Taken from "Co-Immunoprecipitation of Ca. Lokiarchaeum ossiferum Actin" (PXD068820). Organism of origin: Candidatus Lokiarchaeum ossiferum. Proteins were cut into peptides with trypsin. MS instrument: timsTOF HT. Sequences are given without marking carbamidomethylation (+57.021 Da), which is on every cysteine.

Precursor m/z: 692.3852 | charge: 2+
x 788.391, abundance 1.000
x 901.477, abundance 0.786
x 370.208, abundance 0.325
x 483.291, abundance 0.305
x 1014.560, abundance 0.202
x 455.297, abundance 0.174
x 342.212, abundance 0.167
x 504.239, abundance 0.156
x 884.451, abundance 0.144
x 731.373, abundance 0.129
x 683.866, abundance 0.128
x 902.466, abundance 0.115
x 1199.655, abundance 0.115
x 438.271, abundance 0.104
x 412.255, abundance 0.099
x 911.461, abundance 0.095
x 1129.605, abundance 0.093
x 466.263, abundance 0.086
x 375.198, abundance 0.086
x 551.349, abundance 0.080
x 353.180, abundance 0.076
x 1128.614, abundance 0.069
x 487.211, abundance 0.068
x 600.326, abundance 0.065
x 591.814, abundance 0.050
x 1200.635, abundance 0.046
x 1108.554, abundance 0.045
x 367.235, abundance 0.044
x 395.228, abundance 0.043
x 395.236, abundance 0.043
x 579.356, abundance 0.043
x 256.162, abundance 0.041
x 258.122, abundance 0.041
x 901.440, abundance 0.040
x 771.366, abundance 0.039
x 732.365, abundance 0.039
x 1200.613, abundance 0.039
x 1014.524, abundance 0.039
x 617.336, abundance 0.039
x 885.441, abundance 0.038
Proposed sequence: IAANILGNIENNK
ID confidence: 99%
Chemical formula: C59H102N18O20
Monoisotopic mass: 1382.7518 Da
Mass error: +2.9 ppm
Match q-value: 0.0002
Protein match: FUZ/MON1/HPS1 first Longin domain-containing protein (NEF87_000732, A0ABY6HLR8)
Measured neutral mass: 1382.756 Da
What each peak is:
x 788.391, abundance 1.000, annotation y7
x 901.477, abundance 0.786, annotation y8
x 370.208, abundance 0.325, annotation b4
x 483.291, abundance 0.305, annotation b5
x 1014.560, abundance 0.202, annotation y9
x 455.297, abundance 0.174, annotation a5
x 342.212, abundance 0.167, annotation a4
x 504.239, abundance 0.156, annotation y4
x 884.451, abundance 0.144, annotation y8-NH3
x 731.373, abundance 0.129, annotation y6
x 683.866, abundance 0.128, annotation precursor-NH3++
x 902.466, abundance 0.115, annotation none
x 1199.655, abundance 0.115, annotation y11
x 438.271, abundance 0.104, annotation none
x 412.255, abundance 0.099, annotation int. ANIL
x 911.461, abundance 0.095, annotation none
x 1129.605, abundance 0.093, annotation none
x 466.263, abundance 0.086, annotation b5-NH3
x 375.198, abundance 0.086, annotation y3
x 551.349, abundance 0.080, annotation none
x 353.180, abundance 0.076, annotation b4-NH3
x 1128.614, abundance 0.069, annotation y10
x 487.211, abundance 0.068, annotation y4-NH3
x 600.326, abundance 0.065, annotation y11++
x 591.814, abundance 0.050, annotation y11-NH3++
x 1200.635, abundance 0.046, annotation none
x 1108.554, abundance 0.045, annotation none
x 367.235, abundance 0.044, annotation none
x 395.228, abundance 0.043, annotation none
x 395.236, abundance 0.043, annotation none
x 579.356, abundance 0.043, annotation b6-NH3
x 256.162, abundance 0.041, annotation b3
x 258.122, abundance 0.041, annotation none
x 901.440, abundance 0.040, annotation none
x 771.366, abundance 0.039, annotation y7-NH3
x 732.365, abundance 0.039, annotation none
x 1200.613, abundance 0.039, annotation none
x 1014.524, abundance 0.039, annotation none
x 617.336, abundance 0.039, annotation y5
x 885.441, abundance 0.038, annotation none